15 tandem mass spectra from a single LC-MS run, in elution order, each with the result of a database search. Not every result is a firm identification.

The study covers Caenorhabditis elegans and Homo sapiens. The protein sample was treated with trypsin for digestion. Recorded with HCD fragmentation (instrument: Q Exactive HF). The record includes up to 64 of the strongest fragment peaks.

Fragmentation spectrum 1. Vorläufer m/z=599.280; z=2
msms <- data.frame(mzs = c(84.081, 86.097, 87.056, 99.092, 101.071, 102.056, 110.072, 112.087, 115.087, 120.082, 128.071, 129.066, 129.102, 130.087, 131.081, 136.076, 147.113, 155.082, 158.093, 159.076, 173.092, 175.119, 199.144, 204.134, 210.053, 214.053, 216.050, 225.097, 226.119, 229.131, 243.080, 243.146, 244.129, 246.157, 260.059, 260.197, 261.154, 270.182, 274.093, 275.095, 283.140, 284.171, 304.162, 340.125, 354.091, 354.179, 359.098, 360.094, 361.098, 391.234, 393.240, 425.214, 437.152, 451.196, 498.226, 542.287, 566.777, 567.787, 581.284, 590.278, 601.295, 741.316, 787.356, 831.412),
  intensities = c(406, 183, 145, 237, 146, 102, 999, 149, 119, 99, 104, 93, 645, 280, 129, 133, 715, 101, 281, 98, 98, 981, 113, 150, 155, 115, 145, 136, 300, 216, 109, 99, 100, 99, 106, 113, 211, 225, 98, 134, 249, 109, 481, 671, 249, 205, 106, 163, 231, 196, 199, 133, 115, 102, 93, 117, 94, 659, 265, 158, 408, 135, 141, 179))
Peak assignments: no assignments
ID: none found
Measured neutral mass: 1196.545 Da

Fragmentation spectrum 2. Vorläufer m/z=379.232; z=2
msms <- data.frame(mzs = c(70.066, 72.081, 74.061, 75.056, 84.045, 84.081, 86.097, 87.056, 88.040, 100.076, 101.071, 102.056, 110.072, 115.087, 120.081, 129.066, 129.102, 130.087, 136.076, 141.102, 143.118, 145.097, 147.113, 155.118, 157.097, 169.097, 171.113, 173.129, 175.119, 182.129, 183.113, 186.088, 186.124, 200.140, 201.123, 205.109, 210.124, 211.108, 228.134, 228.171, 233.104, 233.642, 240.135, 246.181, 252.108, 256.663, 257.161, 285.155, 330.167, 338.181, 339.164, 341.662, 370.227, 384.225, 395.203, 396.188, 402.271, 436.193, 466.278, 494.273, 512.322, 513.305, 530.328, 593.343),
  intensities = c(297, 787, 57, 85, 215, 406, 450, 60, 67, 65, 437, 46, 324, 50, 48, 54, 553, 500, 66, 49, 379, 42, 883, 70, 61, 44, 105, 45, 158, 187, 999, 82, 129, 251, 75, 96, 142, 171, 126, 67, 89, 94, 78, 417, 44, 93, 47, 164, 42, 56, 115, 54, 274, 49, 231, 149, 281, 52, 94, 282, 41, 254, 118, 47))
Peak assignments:
147.113 y_1 +K
246.181 y_2 +V
402.271 y_4 +GV
530.328 y_5 +Q
228.134 b_2 +QV
129.102 y_1-H2O
130.087 y_1-NH3
228.171 y_2-H2O
513.305 y_5-NH3
210.124 b_2-H2O
211.108 b_2-NH3
338.181 b_3-H2O
339.164 b_3-NH3
395.203 b_4-H2O
396.188 b_4-NH3
494.273 b_5-H2O
593.343 b_6-H2O
101.071 a_1
200.140 a_2
370.227 prec-H2O²⁺
157.097 internal-GV
186.088 internal-QG
285.155 internal-VQG
384.225 internal-VQGV
72.081 immonium V
84.045 immonium Q-NH3
84.081 immonium K-NH3
ID: QVQGVVK, probability 85%
Explained intensity: 60%; Taxon: Caenorhabditis elegans; Measured neutral mass: 756.449 Da; Order not fixed by the main ion series: Q1-V2, G4-V5

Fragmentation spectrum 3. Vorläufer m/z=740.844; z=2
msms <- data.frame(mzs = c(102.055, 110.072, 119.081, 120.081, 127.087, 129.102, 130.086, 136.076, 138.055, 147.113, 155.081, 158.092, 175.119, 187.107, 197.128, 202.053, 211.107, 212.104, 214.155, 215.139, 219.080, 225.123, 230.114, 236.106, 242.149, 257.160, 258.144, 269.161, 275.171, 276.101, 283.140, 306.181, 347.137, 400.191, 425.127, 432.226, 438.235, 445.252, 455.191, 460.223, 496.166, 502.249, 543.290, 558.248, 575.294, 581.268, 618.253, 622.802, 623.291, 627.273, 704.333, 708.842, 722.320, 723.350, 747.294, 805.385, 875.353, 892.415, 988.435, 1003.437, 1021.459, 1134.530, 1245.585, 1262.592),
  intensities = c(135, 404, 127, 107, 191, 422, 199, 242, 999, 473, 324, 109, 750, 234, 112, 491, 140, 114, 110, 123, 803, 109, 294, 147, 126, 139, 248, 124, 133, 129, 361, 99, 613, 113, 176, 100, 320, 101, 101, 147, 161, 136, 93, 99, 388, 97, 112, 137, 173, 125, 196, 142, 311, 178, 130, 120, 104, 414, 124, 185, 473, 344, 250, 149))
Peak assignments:
147.113 y_1 +K
275.171 y_2 +Q
438.235 y_3 +Y
575.294 y_4 +H
704.333 y_5 +E
805.385 y_6 +T
892.415 y_7 +S
1021.459 y_8 +E
1262.592 y_10 +QL
219.080 b_2 +AM(ox)
347.137 b_3 +Q
460.223 b_4 +L
129.102 y_1-H2O
130.086 y_1-NH3
257.160 y_2-H2O
258.144 y_2-NH3
1245.585 y_10-NH3
622.802 y_10-H2O²⁺
623.291 y_10-NH3²⁺
155.081 b_2-CH4SO
283.140 b_3-CH4SO
432.226 a_4
708.842 prec-CH4SO²⁺
214.155 internal-QL-CO
242.149 internal-QL
276.101 internal-M(ox)Q
455.191 internal-STEH
102.055 immonium E
110.072 immonium H
136.076 immonium Y
ID: AM(ox)QLESTEHYQK, probability 99%
Explained intensity: 54%; Taxon: Caenorhabditis elegans; Measured neutral mass: 1479.673 Da; Order not fixed by the main ion series: A1-M2

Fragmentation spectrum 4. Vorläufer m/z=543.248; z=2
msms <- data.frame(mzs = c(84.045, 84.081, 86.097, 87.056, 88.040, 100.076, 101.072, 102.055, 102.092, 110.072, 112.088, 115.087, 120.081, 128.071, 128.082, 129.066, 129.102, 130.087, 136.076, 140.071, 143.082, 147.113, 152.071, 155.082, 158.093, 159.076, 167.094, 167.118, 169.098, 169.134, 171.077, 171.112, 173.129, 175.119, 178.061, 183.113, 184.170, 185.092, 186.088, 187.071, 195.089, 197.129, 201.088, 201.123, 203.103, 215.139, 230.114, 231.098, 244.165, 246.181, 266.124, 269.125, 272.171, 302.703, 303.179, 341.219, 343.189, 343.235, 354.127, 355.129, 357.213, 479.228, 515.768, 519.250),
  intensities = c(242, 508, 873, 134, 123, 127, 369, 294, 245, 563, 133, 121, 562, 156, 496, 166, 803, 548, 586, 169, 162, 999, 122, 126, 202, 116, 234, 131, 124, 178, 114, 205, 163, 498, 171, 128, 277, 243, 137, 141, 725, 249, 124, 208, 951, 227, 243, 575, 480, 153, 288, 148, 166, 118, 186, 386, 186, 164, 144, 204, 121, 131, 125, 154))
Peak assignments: no assignments
ID: unknown
Measured neutral mass: 1084.481 Da

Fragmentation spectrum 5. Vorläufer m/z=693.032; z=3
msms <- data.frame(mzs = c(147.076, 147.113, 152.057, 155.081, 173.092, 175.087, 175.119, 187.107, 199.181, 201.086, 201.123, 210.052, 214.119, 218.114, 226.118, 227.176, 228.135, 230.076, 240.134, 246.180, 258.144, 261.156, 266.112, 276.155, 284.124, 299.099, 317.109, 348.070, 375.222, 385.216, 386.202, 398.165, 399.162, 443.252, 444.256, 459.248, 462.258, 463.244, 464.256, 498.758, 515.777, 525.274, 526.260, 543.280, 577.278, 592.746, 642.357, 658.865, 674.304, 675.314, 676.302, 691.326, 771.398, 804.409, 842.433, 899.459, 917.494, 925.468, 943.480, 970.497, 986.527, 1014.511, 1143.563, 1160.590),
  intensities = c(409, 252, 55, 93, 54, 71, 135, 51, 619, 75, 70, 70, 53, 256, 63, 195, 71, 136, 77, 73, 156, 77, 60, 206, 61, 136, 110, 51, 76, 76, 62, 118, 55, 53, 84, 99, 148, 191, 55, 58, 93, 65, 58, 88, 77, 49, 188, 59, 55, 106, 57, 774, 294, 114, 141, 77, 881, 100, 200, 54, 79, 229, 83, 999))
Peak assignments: no assignments
ID: unassigned
Measured neutral mass: 2076.074 Da

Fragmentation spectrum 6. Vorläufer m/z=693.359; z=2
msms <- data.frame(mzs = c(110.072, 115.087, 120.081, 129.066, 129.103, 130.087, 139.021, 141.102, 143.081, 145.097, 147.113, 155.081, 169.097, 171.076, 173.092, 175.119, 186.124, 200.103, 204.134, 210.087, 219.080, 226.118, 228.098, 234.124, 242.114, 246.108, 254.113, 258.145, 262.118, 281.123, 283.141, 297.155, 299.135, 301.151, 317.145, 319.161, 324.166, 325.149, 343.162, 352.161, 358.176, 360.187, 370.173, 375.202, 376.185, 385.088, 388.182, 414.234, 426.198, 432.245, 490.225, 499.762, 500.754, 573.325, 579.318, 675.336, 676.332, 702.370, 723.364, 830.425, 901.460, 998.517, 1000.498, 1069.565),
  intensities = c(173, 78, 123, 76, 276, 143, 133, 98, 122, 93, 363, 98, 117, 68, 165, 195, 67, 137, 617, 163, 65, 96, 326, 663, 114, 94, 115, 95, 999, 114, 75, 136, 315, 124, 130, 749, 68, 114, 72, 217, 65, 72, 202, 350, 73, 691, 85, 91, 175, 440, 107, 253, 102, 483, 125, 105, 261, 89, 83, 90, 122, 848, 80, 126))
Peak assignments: no assignments
ID: none found
Measured neutral mass: 1384.703 Da

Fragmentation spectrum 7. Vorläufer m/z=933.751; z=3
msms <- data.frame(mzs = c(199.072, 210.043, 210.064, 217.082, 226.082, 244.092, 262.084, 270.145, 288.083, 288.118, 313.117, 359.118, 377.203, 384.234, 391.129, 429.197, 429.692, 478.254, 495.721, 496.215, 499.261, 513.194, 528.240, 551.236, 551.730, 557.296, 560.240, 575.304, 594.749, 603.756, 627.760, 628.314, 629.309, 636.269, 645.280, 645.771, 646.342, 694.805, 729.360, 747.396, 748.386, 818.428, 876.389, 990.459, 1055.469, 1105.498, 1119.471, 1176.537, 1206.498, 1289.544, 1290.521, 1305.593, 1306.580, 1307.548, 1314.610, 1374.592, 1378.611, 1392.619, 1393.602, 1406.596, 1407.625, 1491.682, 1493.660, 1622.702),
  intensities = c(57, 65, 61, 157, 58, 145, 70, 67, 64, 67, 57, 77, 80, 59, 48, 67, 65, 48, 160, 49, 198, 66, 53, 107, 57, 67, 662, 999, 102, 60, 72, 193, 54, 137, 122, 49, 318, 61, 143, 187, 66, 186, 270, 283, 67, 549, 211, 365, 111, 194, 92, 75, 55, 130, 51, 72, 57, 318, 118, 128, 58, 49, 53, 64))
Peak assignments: no assignments
ID: unidentified
Measured neutral mass: 2798.231 Da

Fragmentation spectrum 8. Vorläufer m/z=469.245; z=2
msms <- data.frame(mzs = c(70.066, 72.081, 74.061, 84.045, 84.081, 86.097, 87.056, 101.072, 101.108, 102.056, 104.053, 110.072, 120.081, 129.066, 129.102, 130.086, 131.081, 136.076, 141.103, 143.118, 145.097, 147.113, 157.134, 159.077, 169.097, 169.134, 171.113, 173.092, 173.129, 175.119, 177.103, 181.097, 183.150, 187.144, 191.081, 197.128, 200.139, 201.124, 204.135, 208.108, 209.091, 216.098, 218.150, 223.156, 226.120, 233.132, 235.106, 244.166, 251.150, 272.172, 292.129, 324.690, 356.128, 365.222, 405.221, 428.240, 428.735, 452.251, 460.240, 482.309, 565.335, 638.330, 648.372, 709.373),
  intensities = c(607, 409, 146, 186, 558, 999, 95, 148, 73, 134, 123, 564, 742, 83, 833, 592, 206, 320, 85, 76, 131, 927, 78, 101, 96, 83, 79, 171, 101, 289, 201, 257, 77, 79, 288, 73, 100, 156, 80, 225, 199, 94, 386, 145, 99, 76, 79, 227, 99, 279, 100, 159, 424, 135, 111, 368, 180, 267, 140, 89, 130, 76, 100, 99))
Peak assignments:
147.113 y_1 +K
218.150 y_2 +A
365.222 y_3 +F
452.251 y_4 +S
565.335 y_5 +L
405.221 y_7²⁺ +PM(ox)
226.120 b_2 +QP
129.102 y_1-H2O
130.086 y_1-NH3
200.139 y_2-H2O
201.124 y_2-NH3
648.372 y_6-CH4SO
208.108 b_2-H2O
209.091 b_2-NH3
356.128 b_3-NH3
101.072 a_1
460.240 prec-H2O²⁺
235.106 internal-SF
70.066 immonium P
84.045 immonium Q-NH3
84.081 immonium K-NH3
86.097 immonium L/I
101.108 immonium K
104.053 immonium M
120.081 immonium F
ID: QPM(ox)LSFAK, probability 99%
Explained intensity: 57%; Taxon: Caenorhabditis elegans; Measured neutral mass: 936.475 Da; Order not fixed by the main ion series: none

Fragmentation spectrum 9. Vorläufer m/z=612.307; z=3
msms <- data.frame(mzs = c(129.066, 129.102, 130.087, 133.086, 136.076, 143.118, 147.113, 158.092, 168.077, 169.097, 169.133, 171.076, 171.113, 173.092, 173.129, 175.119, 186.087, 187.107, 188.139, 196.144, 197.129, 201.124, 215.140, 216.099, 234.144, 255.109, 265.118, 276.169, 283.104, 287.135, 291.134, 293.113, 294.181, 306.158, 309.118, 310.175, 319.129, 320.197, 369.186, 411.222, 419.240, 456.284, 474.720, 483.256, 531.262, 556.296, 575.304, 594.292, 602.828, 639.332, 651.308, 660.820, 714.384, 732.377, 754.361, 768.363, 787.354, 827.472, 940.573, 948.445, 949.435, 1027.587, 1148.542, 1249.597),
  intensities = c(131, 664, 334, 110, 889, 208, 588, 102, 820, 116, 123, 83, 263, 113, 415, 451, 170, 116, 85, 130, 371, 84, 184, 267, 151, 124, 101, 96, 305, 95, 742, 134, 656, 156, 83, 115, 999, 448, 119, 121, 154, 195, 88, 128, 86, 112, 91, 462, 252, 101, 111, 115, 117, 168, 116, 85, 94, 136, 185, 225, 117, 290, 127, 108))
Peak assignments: no assignments
ID: none found
Measured neutral mass: 1833.899 Da

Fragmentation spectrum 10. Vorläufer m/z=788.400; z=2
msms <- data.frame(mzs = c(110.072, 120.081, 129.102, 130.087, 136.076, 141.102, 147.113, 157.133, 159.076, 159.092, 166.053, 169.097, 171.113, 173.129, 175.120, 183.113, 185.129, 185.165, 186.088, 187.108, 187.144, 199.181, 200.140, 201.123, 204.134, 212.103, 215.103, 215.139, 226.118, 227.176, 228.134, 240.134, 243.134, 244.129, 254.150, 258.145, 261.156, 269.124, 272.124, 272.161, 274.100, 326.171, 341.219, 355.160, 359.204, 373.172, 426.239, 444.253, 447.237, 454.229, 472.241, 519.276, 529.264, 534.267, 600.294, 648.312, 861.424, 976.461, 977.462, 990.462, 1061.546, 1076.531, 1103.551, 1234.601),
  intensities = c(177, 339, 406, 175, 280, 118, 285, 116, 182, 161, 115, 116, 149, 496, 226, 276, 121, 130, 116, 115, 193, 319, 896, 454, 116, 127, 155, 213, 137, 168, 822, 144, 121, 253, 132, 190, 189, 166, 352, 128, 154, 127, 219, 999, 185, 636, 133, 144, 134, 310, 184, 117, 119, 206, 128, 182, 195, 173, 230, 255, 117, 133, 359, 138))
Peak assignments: no assignments
ID: no confident match
Measured neutral mass: 1574.785 Da

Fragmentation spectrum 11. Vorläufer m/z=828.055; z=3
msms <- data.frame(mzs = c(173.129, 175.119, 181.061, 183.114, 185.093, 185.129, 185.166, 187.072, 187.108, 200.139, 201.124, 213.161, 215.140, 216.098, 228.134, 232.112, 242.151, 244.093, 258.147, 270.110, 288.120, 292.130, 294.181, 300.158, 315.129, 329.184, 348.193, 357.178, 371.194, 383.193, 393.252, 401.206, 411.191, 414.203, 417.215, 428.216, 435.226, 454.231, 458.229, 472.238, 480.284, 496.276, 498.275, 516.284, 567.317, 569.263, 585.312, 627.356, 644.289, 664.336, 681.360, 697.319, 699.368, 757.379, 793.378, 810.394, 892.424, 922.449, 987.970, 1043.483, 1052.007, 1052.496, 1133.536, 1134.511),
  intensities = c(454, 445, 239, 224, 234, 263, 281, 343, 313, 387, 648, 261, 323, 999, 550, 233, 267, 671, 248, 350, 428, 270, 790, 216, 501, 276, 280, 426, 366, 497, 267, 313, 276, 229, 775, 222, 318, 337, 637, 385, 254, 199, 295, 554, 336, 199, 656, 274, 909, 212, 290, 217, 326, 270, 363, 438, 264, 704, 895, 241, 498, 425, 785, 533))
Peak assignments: no assignments
ID: unidentified
Measured neutral mass: 2481.143 Da

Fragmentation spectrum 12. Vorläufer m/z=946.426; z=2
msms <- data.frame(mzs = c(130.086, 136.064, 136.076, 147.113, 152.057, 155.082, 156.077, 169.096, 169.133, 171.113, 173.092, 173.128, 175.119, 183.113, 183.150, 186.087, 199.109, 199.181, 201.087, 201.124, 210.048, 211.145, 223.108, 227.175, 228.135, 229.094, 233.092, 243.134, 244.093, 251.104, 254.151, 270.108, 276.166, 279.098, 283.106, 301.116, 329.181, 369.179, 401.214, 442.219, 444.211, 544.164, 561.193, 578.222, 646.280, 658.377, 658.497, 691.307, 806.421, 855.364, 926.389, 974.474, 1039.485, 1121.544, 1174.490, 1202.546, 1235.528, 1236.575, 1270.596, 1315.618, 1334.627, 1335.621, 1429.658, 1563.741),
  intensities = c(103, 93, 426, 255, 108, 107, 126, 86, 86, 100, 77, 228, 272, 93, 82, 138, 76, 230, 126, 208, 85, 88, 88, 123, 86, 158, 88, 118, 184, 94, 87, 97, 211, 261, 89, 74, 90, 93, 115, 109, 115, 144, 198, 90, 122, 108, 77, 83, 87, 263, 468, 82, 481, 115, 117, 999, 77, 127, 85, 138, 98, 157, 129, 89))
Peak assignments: no assignments
ID: unassigned
Measured neutral mass: 1890.837 Da

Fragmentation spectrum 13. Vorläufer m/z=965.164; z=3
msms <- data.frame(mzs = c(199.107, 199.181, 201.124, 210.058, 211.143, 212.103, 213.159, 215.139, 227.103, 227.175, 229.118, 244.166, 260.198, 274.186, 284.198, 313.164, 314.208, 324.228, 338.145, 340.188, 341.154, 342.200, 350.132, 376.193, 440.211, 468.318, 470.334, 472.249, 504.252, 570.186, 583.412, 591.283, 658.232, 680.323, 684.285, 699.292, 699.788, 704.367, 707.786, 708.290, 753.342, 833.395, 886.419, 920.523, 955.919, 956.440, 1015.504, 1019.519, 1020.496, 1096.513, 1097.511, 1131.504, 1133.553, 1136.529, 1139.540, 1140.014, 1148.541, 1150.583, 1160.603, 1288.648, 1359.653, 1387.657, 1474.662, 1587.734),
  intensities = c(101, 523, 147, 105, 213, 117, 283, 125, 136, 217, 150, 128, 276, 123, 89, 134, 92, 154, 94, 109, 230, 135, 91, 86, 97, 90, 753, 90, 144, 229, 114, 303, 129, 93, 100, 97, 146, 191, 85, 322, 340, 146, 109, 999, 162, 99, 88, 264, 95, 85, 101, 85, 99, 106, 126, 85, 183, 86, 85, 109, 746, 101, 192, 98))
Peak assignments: no assignments
ID: unidentified
Measured neutral mass: 2892.470 Da

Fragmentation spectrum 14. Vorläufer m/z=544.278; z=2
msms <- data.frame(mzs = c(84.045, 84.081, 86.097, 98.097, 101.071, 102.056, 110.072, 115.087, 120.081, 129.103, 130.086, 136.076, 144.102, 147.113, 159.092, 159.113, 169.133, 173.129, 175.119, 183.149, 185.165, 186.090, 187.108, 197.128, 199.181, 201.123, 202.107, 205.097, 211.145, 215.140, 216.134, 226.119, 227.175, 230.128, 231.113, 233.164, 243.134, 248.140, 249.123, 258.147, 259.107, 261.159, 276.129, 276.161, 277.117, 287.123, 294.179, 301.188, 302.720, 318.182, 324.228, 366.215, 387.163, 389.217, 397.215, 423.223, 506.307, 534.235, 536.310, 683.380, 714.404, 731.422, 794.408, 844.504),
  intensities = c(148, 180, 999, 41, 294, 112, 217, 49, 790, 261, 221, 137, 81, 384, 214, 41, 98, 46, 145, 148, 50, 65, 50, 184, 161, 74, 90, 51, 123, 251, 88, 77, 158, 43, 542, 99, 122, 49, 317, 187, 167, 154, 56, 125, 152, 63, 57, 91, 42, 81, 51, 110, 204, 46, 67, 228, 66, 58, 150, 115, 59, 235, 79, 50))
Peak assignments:
147.113 y_1 +K
423.223 y_3 +FE
536.310 y_4 +L
683.380 y_5 +F
277.117 b_2 +EF
129.103 y_1-H2O
130.086 y_1-NH3
258.147 y_2-H2O
794.408 y_6-NH3
397.215 y_6-H2O²⁺
259.107 b_2-H2O
387.163 b_3-H2O
534.235 b_4-H2O
102.056 a_1
249.123 a_2
233.164 internal-FL-CO
261.159 internal-FL
389.217 internal-QFL
84.045 immonium E-H2O
84.081 immonium K-NH3
86.097 immonium L/I
101.071 immonium Q
120.081 immonium F
ID: EFQFLFEK, probability 90%
Explained intensity: 55%; Measured neutral mass: 1086.541 Da; Order not fixed by the main ion series: E1-F2, F6-E7

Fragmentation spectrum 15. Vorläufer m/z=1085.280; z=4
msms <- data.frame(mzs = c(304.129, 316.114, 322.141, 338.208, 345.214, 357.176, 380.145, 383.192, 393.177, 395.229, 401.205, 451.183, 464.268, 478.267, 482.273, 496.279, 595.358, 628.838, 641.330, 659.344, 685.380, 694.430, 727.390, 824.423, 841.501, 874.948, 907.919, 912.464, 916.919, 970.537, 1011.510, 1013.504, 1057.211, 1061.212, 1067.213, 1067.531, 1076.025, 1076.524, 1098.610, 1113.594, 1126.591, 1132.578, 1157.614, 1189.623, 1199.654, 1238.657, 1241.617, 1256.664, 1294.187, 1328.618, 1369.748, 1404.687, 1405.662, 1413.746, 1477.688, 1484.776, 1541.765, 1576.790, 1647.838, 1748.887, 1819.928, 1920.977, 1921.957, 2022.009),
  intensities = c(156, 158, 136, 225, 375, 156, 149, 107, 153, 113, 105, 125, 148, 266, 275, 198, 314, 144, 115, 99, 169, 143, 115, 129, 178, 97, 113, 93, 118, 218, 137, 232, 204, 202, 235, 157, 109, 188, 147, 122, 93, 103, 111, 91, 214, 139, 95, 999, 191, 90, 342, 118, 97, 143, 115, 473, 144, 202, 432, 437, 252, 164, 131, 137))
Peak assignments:
345.214 y_3 +TPK
482.273 y_4 +H
595.358 y_5 +L
694.430 y_6 +V
841.501 y_7 +F
970.537 y_8 +E
1199.654 y_10 +TQ
1256.664 y_11 +G
628.838 y_11²⁺
1369.748 y_12 +I
685.380 y_12²⁺
1484.776 y_13 +D
1647.838 y_14 +Y
824.423 y_14²⁺
1748.887 y_15 +T
874.948 y_15²⁺
1819.928 y_16 +A
1920.977 y_17 +T
2022.009 y_18 +T
1011.510 y_18²⁺
1076.025 y_19²⁺ +E
1132.578 y_20²⁺ +L
916.919 b_17²⁺
464.268 y_4-H2O
1238.657 y_11-H2O
1067.531 y_19-NH3²⁺
338.208 b_3-H2O
395.229 b_4-H2O
496.279 b_5-H2O
659.344 b_6-H2O
907.919 b_17-H2O²⁺
304.129 internal-GTY-H2O
322.141 internal-GTY
357.176 internal-NLE
380.145 internal-TYD
393.177 internal-GTYA
451.183 internal-ATYD
1076.524 y_19²⁺+i
ID: EIIGTYAQTEM(ox)GHGTNLQNLETTATYDIGTQEFVLHTPK, probability 99%
Explained intensity: 69%; Taxon: Caenorhabditis elegans; Measured neutral mass: 4337.091 Da; Order not fixed by the main ion series: E1-L17, Q18-N19, T30-Q31, T37-K39